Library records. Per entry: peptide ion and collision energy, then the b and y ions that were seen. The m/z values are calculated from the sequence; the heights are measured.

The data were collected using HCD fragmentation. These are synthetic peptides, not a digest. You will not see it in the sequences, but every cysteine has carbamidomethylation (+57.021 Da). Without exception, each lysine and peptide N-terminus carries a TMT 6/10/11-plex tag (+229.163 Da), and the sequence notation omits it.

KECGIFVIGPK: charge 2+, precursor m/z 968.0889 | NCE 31
376.276/10 (y1);473.328/43 (y2);523.807/3 (b5^2+);530.350/100 (y3)
587.428/18 (b1);597.341/11 (b6^2+);643.434/34 (y4);646.875/15 (b7^2+)
703.418/8 (b8^2+);716.471/13 (b2);731.928/8 (b9^2+);742.502/11 (y5)
876.501/4 (b3);889.571/22 (y6);933.523/5 (b4);1002.655/2 (y7)
1046.607/19 (b5);1059.676/5 (y8);1193.675/24 (b6);1219.707/8 (y9)
1292.744/41 (b7);1348.750/8 (y10);1405.828/45 (b8);1462.849/17 (b9)
1559.902/1 (b10)

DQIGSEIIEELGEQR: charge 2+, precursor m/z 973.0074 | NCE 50
175.119/32 (y1);303.178/25 (y2);345.197/100 (b1);432.220/1 (y3)
473.256/43 (b2);489.242/4 (y4);586.340/10 (b3);602.326/6 (y5)
643.361/10 (b4);730.393/11 (b5);731.368/6 (y6);859.436/20 (b6)
972.520/4 (b7);1085.604/1 (b8);1086.579/1 (y9)

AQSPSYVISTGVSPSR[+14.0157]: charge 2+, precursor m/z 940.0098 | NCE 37
189.135/37 (y1);301.207/78 (b1);373.219/21 (y3);429.266/100 (b2)
460.251/9 (y4);516.298/72 (b3);616.341/13 (y6);700.383/23 (b5)
717.389/10 (y7);804.421/25 (y8);863.446/44 (b6);917.505/32 (y9)
962.514/55 (b7);1016.573/19 (y10);1075.599/22 (b8);1162.631/11 (b9)
1179.637/10 (y11);1266.669/9 (y12);1320.700/13 (b11);1363.722/68 (y13)
1419.768/11 (b12);1450.754/42 (y14);1506.800/11 (b13);1578.812/17 (y15)

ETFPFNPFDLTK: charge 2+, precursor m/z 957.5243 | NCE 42
359.213/81 (b1);376.276/49 (y1);460.260/100 (b2);477.323/36 (y2)
590.407/46 (y3);607.329/65 (b3);704.382/7 (b4);705.434/14 (y4)
851.450/11 (b5);852.503/6 (y5);949.556/30 (y6);965.493/15 (b6)
1063.599/5 (y7);1210.667/2 (y8);1307.720/5 (y9);1324.641/3 (b9)

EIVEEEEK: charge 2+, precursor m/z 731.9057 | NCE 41
359.213/100 (b1);376.276/48 (y1);472.297/65 (b2);505.318/23 (y2)
571.365/28 (b3);634.361/15 (y3);700.408/30 (b4);763.404/17 (y4)
829.450/14 (b5);892.446/9 (y5);958.493/17 (b6);991.515/18 (y6)
1087.536/9 (b7);1104.599/6 (y7)

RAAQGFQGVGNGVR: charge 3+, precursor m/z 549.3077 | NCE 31
175.119/47 (y1);264.676/5 (b3^2+);328.706/11 (b4^2+);331.209/5 (y3)
357.216/11 (b5^2+);430.751/21 (b6^2+);494.780/53 (b7^2+);502.273/42 (y5)
523.291/32 (b8^2+);572.825/26 (b9^2+);601.342/32 (y6);658.363/100 (y7)
686.868/37 (b12^2+);713.426/5 (b5);736.402/21 (b13^2+);786.422/32 (y8)
860.494/11 (b6);990.512/11 (y10)

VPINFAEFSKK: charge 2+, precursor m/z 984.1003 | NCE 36
329.239/100 (b1);376.276/18 (y1);426.291/5 (b2);539.375/6 (b3)
584.361/4 (y6^2+);653.418/10 (b4);714.916/9 (y8^2+);733.534/7 (y2)
771.458/3 (y9^2+);800.487/4 (b5);819.985/70 (y10^2+);871.524/4 (b6)
967.634/19 (y4);1000.567/5 (b7);1096.677/11 (y5);1167.714/16 (y6)
1314.782/10 (y7);1428.825/10 (y8);1638.962/56 (y10)

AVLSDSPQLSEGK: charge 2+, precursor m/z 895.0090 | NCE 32
301.207/57 (b1);376.276/14 (y1);400.276/75 (b2);433.297/54 (y2)
513.360/50 (b3);562.340/18 (y3);600.392/18 (b4);649.372/39 (y4)
715.419/100 (b5);762.456/18 (y5);802.451/39 (b6);890.514/4 (y6)
987.567/46 (y7);1027.562/14 (b8);1074.599/57 (y8);1140.646/11 (b9)
1189.626/11 (y9);1227.678/4 (b10);1276.658/25 (y10);1356.721/7 (b11)
1389.742/21 (y11);1488.811/11 (y12)

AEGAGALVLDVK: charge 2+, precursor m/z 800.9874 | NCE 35
301.207/35 (b1);376.276/41 (y1);430.250/28 (b2);475.344/100 (y2)
487.271/14 (b3);558.308/18 (b4);590.371/21 (y3);615.330/17 (b5)
686.367/35 (b6);703.455/24 (y4);799.451/39 (b7);802.524/20 (y5)
898.520/26 (b8);915.608/9 (y6);1011.604/9 (b9);1043.666/8 (y8)
1114.703/2 (y9);1126.631/32 (b10);1171.725/7 (y10);1225.699/5 (b11)
1300.767/8 (y11)

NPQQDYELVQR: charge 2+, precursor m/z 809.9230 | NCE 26
175.119/21 (y1);303.178/4 (y2);344.213/100 (b1);402.246/4 (y3)
441.266/3 (b2);515.330/17 (y4);569.324/8 (b3);638.320/9 (y10^2+)
697.383/7 (b4);807.436/48 (y6);812.410/51 (b5);922.463/6 (y7)
975.473/4 (b6);1050.521/8 (y8);1104.516/20 (b7);1217.600/11 (b8)
1275.633/70 (y10);1316.668/10 (b9);1444.727/9 (b10)